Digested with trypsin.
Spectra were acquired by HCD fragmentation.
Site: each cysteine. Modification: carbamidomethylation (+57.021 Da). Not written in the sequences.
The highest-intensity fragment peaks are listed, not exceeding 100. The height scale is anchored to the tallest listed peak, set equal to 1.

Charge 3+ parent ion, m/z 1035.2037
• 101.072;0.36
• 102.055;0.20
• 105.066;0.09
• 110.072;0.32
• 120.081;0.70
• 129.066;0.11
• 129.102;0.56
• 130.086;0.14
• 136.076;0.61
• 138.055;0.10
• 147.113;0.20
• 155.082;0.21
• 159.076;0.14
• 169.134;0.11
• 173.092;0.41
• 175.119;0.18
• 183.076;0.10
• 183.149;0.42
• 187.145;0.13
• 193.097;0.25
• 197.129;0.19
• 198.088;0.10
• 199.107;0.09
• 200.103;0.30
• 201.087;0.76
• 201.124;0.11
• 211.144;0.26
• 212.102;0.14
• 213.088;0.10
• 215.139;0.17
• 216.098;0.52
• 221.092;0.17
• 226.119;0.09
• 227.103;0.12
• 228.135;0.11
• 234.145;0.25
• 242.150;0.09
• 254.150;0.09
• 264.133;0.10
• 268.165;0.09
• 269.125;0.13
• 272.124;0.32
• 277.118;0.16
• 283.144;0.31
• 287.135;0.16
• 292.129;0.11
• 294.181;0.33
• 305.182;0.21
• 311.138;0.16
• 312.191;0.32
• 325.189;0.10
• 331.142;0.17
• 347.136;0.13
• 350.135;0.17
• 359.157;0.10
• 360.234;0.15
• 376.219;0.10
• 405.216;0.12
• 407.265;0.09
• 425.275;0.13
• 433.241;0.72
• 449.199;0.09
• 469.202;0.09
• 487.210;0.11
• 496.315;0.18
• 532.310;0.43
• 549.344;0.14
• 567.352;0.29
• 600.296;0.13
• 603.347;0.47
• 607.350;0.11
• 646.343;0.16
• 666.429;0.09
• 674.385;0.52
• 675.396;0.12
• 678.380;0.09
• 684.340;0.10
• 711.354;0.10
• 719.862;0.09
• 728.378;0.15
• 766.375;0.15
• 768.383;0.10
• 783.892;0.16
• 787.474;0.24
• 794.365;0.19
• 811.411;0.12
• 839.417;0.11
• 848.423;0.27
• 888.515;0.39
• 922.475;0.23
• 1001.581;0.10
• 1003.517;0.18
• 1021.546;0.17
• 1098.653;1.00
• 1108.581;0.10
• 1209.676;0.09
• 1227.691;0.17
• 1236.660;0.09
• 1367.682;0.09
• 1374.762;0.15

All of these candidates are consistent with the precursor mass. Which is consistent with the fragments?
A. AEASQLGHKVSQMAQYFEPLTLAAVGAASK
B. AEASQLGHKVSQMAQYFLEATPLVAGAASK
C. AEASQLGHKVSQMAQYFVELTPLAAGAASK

A, AEASQLGHKVSQMAQYFEPLTLAAVGAASK.

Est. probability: 0.99
Fragment annotation:
* 101.072 = Imm-Q
* 102.055 = Imm-E
* 110.072 = Imm-H
* 120.081 = Imm-F
* 129.066 = internal GA
* 129.102 = y1-H2O+
* 130.086 = y1-NH3+
* 136.076 = Imm-Y
* 147.113 = y1+
* 159.076 = internal AS
* 173.092 = a2+
* 183.076 = b2-H2O+
* 183.149 = internal PL-CO
* 187.145 = internal LT-CO
* 197.129 = internal LT-H2O
* 198.088 = internal SQ-H2O
* 199.107 = internal EP-CO
* 200.103 = internal AQ
* 201.087 = b2+
* 211.144 = internal PL
* 215.139 = internal LT
* 216.098 = internal SQ
* 227.103 = internal EP
* 228.135 = internal AVG
* 234.145 = y2+
* 242.150 = internal QL
* 264.133 = internal QY-CO
* 269.125 = internal ASQ-H2O
* 272.124 = b3+
* 277.118 = internal FE
* 283.144 = internal YF-CO
* 287.135 = internal ASQ
* 292.129 = internal QY
* 294.181 = internal PLT-H2O
* 305.182 = y3+
* 311.138 = internal YF
* 312.191 = internal PLT
* 331.142 = internal QMA
* 347.136 = internal SQM
* 359.157 = b4+
* 376.219 = y4+
* 425.275 = internal PLTL
* 433.241 = y5+
* 469.202 = b5-H2O+
* 487.210 = b5+
* 496.315 = internal PLTLA
* 532.310 = y6+
* 567.352 = internal PLTLAA
* 600.296 = b6+
* 603.347 = y7+
* 674.385 = y8+
* 684.340 = b13++
* 711.354 = b14-NH3++
* 719.862 = b14++
* 783.892 = b15++
* 787.474 = y9+
* 888.515 = y10+
* 922.475 = b9+
* 1021.546 = b10+
* 1098.653 = y12+
* 1108.581 = b11+
* 1209.676 = y13-H2O+
* 1227.691 = y13+
* 1367.682 = b13+
* 1374.762 = y14+